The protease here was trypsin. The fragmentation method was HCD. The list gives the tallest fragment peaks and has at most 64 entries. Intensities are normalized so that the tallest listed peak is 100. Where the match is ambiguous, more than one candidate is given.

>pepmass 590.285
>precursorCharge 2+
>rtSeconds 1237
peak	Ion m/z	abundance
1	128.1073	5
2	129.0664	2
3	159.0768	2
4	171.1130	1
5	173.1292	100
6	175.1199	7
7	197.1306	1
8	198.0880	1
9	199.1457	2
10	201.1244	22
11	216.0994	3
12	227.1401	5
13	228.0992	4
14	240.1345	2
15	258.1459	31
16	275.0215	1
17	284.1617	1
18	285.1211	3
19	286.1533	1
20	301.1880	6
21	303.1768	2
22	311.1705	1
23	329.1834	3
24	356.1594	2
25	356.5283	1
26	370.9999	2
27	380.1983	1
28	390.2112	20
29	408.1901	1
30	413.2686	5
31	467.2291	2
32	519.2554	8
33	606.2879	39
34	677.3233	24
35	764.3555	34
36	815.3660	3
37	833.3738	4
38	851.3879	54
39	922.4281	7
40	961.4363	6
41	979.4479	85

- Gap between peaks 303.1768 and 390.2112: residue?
  With a residue mass of 87.0320, serine (S) matches the gap of 87.0344.

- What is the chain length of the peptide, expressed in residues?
  It has 12 residues.

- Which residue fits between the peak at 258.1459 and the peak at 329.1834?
  With a residue mass of 71.0371, alanine (A) matches the gap of 71.0375.

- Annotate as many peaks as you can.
  175.1199 y1 +R
303.1768 y2 +Q
390.2112 y3 +S
519.2554 y4 +E
606.2879 y5 +S
677.3233 y6 +A
764.3555 y7 +S
851.3879 y8 +S
922.4281 y9 +A
979.4479 y10 +G
201.1244 b2 +SI
258.1459 b3 +G
329.1834 b4 +A
286.1533 y2-NH3
833.3738 y8-H2O
961.4363 y10-H2O
240.1345 b3-H2O
311.1705 b4-H2O
173.1292 a2
301.1880 a4
129.0664 int. GA
159.0768 int. AS
171.1130 int. IG
198.0880 int. SQ-H2O
216.0994 int. SQ

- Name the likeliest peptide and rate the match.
  SIGASSASESQR
Estimated confidence: secure, 99%